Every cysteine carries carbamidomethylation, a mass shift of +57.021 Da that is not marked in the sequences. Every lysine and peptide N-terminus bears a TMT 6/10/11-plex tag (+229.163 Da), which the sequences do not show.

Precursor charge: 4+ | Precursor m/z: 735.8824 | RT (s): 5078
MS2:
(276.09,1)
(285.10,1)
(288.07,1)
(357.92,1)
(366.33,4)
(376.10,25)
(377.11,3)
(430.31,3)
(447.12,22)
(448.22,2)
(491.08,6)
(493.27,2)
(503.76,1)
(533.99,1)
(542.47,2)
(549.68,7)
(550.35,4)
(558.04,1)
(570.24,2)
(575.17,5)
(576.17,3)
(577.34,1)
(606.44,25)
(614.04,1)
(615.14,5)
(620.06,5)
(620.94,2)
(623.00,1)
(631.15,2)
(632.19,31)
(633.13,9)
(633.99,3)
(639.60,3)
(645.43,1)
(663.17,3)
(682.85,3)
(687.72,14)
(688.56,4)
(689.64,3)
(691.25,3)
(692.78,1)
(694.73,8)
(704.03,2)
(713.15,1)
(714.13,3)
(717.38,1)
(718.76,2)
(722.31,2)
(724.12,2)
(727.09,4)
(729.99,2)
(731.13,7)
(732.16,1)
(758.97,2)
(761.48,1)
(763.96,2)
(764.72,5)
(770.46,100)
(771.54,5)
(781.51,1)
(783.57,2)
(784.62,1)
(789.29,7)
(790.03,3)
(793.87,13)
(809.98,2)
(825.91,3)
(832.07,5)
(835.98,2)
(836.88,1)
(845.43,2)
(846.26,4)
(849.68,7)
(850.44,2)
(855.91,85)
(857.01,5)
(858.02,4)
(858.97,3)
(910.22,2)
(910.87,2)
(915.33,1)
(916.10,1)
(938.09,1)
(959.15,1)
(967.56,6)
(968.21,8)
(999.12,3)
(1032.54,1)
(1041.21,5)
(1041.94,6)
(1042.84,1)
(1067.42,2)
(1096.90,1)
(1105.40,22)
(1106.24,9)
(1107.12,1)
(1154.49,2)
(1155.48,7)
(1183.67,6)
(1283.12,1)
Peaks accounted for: 376.10 y1 +K | 447.12 y2 +A | 575.17 y3 +Q | 632.19 y4 +G | 549.68 b8++ | 606.44 b9++ +I | 687.72 b10++ +Y | 1105.40 b17++ | 968.21 b15++ or b7-NH3 | 377.11 y1 isotope | 448.22 y2 isotope | 633.13 y4 isotope
Call: TSRPENAIIYSN(deam)NEDFQVGQAK (prob. 60%); TSRPEN(deam)AIIYSNNEDFQVGQAK (prob. 15%); TSRPENAIIYSNN(deam)EDFQVGQAK (prob. 10%); none of these (prob. 15%)
The site of the modification is ambiguous.
From protein: Transketolase (Tkt, P40142); Residues: 472-493; Organism: Mus musculus

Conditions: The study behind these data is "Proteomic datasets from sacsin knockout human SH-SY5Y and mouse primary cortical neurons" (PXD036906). Derived from Mus musculus. Enzyme used for proteolysis: trypsin. Fragmented using CID. The fragment scans are low resolution (about ±0.5 m/z).